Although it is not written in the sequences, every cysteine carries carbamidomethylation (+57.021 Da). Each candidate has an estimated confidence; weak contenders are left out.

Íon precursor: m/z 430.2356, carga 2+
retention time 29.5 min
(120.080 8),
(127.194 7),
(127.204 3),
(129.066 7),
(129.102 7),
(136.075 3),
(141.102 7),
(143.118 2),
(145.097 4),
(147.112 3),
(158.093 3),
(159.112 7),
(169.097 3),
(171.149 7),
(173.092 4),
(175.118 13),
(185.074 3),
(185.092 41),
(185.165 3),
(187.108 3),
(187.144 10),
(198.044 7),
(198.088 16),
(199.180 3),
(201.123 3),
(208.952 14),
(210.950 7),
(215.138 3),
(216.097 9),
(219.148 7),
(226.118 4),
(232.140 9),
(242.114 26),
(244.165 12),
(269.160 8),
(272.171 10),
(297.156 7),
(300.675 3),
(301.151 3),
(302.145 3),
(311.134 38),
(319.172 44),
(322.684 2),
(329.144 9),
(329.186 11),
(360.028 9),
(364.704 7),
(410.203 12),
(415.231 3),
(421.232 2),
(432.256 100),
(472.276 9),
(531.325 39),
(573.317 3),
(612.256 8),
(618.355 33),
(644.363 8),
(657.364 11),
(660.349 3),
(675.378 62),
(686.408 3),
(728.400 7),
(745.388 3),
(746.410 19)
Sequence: [Acetyl]-AAGSVLSGR (confidence 99%)
PTMs: acetylation on the N-terminus
Elemental formula: C35H62N12O13
Precursor mass error: +0.8 ppm
Explained intensity: 73%
Bonds covered: 8 of 8
Residues whose order the peaks leave open: none
Annotation: int. AG = 129.066; y1-NH3 = 158.093; int. SV-CO = 159.112; int. SV-H2O = 169.097; y1 = 175.118; b2 = 185.092; int. SV = 187.108; int. AGS-H2O = 198.088; int. LS = 201.123; int. AGS = 216.097; y2 = 232.140; b3 = 242.114; y6-H2O++ = 300.675; a4 = 301.151; y3-NH3 = 302.145; b4-H2O = 311.134; y3 = 319.172; b4 = 329.144; y7-H2O++ = 329.186; y8-H2O++ = 364.704; b5-H2O = 410.203; y4-NH3 = 415.231; precursor-H2O++ = 421.232; y4 = 432.256; y5 = 531.325; y6 = 618.355; y7-H2O = 657.364; y7 = 675.378; y8-H2O = 728.400; y8 = 746.410

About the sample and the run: Enzymatic digestion was performed using trypsin. Fragmentation: HCD.